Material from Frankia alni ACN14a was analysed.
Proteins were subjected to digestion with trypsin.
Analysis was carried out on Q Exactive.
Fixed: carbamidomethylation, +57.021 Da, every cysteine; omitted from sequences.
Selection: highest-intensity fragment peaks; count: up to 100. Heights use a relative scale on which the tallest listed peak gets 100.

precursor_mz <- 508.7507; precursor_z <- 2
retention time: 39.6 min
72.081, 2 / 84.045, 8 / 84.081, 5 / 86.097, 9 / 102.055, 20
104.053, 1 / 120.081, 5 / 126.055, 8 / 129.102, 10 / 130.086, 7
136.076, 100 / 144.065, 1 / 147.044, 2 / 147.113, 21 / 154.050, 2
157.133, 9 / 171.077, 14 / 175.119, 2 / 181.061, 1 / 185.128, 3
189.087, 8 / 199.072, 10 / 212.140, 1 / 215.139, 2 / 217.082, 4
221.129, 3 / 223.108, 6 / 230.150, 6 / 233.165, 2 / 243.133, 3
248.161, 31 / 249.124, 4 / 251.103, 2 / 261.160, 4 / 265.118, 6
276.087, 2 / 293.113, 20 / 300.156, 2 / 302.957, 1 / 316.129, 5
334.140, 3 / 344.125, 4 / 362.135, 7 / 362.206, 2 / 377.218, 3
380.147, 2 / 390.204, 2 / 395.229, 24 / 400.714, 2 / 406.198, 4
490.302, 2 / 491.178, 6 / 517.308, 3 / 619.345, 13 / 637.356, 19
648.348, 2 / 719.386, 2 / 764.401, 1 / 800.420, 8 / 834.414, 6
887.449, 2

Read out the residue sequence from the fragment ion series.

The neutral mass calculated from the precursor m/z 508.7507 and charge 2+ is 1015.487 Da.

y ladder, read from the C-terminal end, beginning with water plus a proton (19.018):
y1 147.113: +128.095 = K
y2 248.161: +101.048 = T
y3 395.229: +147.068 = F
y5 637.356: +242.127 = a gap that fits E + L/I, or K + N (order open)
y6 800.420: +163.064 = Y
y7 887.449: +87.029 = S
Final y -> MH+: 129.05 = E

From a start of one proton (1.007), the b ions read from the N-terminal end:
b2 217.082: +216.075 = a gap that fits D + T, or E + S (order open)
b3 380.147: +163.065 = Y

What the steps support is ESY{242.127}FTK; they leave the rest open.

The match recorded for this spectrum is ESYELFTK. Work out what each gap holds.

242.127: EL, 242.127 by calculation
Calculated mass 1015.486 Da; observed 1015.487 Da.

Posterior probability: 0.99
Marked peaks: 84.045 imm E-H2O, 84.081 imm K-NH3, 86.097 imm L/I, 102.055 a1, 120.081 imm F, 129.102 y1-H2O, 130.086 y1-NH3, 136.076 imm Y, 147.113 y1, 189.087 a2, 199.072 b2-H2O, 215.139 internal EL-CO, 217.082 b2, 221.129 internal FT-CO, 223.108 internal SY-CO, 230.150 y2-H2O, 233.165 internal LF-CO, 243.133 internal EL, 248.161 y2, 249.124 internal FT, 251.103 internal SY, 261.160 internal LF, 265.118 internal YE-CO, 293.113 internal YE, 362.135 b3-H2O, 362.206 internal LFT, 377.218 y3-H2O, 380.147 b3, 390.204 internal ELF, 395.229 y3, 400.714 y6^2+, 406.198 internal YEL, 490.302 y4-H2O, 491.178 b4-H2O, 619.345 y5-H2O, 637.356 y5, 800.420 y6, 887.449 y7